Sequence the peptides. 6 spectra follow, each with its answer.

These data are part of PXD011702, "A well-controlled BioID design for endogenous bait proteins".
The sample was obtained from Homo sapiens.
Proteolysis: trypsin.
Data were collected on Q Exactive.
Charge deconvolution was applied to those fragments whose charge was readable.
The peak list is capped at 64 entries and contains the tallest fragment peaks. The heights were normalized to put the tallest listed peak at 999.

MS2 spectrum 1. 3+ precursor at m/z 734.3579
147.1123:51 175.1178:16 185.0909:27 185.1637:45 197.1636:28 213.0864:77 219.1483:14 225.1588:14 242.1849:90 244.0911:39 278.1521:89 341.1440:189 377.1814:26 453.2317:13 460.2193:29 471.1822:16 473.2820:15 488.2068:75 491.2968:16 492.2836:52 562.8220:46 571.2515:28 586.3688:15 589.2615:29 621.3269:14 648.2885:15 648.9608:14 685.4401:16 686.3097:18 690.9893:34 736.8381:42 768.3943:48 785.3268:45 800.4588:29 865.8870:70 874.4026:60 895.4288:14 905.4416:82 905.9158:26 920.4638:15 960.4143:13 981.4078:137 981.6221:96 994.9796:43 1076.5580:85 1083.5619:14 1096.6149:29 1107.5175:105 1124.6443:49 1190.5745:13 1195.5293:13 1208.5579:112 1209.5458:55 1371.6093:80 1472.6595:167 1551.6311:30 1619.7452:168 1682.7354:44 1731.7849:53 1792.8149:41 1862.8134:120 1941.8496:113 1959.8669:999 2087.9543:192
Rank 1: IKPDQFTYTSDHFETIMK [almost certain]
Mass error: +0.4 ppm
Peak annotations: 147.1123 y1, 185.0909 int(PD-28), 213.0864 int(PD), 225.1588 b2-17, 242.1849 b2, 244.0911 int(DQ), 278.1521 y2, 341.1440 int(PDQ), 377.1814 int(QFT), 453.2317 y7^2, 492.2836 y4, 589.2615 int(PDQFT), 621.3269 y5, 686.3097 y11^2, 736.8381 y12^2, 768.3943 y6, 865.8870 y14-17^2, 874.4026 y14^2, 905.4416 y7, 905.9158 b15^2, 1107.5175 y9, 1208.5579 y10, 1371.6093 y11, 1472.6595 y12, 1619.7452 y13, 1792.8149 b15-18, 1862.8134 y15, 1941.8496 y16-18, 1959.8669 y16, 2087.9543 y17

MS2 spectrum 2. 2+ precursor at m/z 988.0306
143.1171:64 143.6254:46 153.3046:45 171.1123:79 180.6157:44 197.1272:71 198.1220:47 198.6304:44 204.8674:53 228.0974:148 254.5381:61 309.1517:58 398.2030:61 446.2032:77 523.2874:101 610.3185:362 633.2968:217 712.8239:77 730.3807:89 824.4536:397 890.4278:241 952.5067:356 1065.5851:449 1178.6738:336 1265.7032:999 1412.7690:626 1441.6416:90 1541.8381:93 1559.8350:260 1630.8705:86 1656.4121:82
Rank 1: AVSSAFFSLLQTLSTQFK [almost certain]
Mass error: +0.2 ppm
Peak annotations: 143.1171 a2, 171.1123 b2, 398.2030 b5-18, 523.2874 y4, 610.3185 y5, 824.4536 y7, 952.5067 y8, 1065.5851 y9, 1178.6738 y10, 1265.7032 y11, 1412.7690 y12, 1541.8381 y13-18, 1559.8350 y13, 1630.8705 y14

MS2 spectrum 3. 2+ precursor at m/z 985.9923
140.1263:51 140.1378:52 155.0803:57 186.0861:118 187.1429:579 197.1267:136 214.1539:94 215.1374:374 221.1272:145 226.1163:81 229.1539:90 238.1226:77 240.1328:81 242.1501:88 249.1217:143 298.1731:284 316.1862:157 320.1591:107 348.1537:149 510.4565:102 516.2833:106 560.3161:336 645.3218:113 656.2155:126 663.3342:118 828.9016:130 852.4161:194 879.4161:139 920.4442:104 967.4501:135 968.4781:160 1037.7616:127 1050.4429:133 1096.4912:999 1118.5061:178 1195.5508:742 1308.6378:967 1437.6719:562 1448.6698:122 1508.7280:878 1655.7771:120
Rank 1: TLTFAELVEDYEHYIK [almost certain]
Mass error: +1.4 ppm
Peak annotations: 187.1429 a2, 197.1267 b2-18, 215.1374 b2, 221.1272 int(TF-28), 249.1217 int(TF), 298.1731 b3-18, 316.1862 b3, 320.1591 int(TFA), 348.1537 int(FAE), 516.2833 b5-18, 560.3161 y4, 645.3218 b6-18, 663.3342 b6, 852.4161 y6, 967.4501 y7, 1096.4912 y8, 1195.5508 y9, 1308.6378 y10, 1437.6719 y11, 1508.7280 y12, 1655.7771 y13

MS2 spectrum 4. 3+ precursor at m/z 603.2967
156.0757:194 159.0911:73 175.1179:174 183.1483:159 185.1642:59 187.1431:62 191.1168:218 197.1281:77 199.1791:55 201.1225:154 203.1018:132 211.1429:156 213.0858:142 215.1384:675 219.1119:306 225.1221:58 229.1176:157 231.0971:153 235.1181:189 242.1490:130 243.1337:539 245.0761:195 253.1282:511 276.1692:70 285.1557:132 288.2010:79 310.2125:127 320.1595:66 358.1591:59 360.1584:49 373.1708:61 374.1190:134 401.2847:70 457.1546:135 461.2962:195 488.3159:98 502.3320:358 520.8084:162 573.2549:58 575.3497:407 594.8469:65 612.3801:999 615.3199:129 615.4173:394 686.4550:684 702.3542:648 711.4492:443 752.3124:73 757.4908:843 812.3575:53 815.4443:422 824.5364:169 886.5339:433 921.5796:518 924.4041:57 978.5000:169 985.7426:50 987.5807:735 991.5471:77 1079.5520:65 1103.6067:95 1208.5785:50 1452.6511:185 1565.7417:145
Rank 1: LEIDEETYLSSFKPH [almost certain]
Mass error: +0.4 ppm
Peak annotations: 156.0757 y1, 191.1168 y3^2, 215.1384 a2, 225.1221 b2-18, 235.1181 y2-18, 243.1337 b2, 253.1282 y2, 358.1591 int(EID), 374.1190 int(DEE), 615.3199 y5, 702.3542 y6, 812.3575 b7-18, 815.4443 y7, 978.5000 y8, 1079.5520 y9, 1208.5785 y10, 1452.6511 y12, 1565.7417 y13

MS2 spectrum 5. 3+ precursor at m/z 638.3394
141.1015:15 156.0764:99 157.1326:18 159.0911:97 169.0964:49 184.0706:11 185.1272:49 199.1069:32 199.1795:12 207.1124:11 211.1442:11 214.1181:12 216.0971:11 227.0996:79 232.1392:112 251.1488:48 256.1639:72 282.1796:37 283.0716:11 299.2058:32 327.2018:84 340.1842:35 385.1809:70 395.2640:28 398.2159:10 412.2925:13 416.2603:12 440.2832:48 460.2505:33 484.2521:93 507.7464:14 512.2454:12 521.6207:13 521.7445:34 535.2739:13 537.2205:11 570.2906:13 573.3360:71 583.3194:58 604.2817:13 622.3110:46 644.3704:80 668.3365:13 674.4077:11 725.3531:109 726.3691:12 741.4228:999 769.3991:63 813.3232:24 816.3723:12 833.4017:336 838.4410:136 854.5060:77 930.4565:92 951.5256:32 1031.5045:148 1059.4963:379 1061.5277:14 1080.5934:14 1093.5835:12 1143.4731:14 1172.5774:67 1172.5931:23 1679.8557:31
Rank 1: LHFHSPNPEIPALLDGR [almost certain]
Mass error: +0.4 ppm
Peak annotations: 141.1015 int(PA-28), 157.1326 int(AL-28), 169.0964 int(PA), 185.1272 int(AL), 199.1069 int(PE-28), 211.1442 int(IP), 227.0996 int(PE), 232.1392 y2, 251.1488 b2, 282.1796 int(IPA), 340.1842 int(PEI), 395.2640 int(IPAL), 398.2159 b3, 460.2505 y4, 521.7445 b9-17^2, 535.2739 b4, 573.3360 y5, 622.3110 b5, 644.3704 y6, 741.4228 y7, 816.3723 b7-17, 833.4017 b7, 854.5060 y8, 930.4565 b8, 1031.5045 a9, 1059.4963 b9, 1080.5934 y10, 1172.5774 b10

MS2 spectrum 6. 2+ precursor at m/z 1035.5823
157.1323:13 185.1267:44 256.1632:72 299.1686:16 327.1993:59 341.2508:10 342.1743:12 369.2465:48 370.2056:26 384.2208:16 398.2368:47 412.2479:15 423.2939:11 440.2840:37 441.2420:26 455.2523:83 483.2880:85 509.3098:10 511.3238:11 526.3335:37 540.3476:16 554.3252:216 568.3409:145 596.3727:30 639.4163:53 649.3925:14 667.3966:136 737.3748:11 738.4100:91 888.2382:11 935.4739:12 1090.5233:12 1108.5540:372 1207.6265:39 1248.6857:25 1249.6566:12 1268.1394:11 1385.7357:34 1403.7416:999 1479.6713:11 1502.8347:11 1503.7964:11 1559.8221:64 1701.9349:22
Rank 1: AIAIAAGVPVVPGTDAPITSLH [highly likely]
Mass error: -1.0 ppm
Peak annotations: 157.1323 a2, 185.1267 b2, 256.1632 b3, 299.1686 int(AAGV), 327.1993 int(AIAA), 341.2508 a4, 369.2465 b4, 440.2840 b5, 511.3238 b6, 540.3476 a7, 568.3409 b7, 649.3925 b8-18, 738.4100 y7, 1108.5540 y11, 1207.6265 y12, 1385.7357 y14-18, 1403.7416 y14, 1559.8221 y16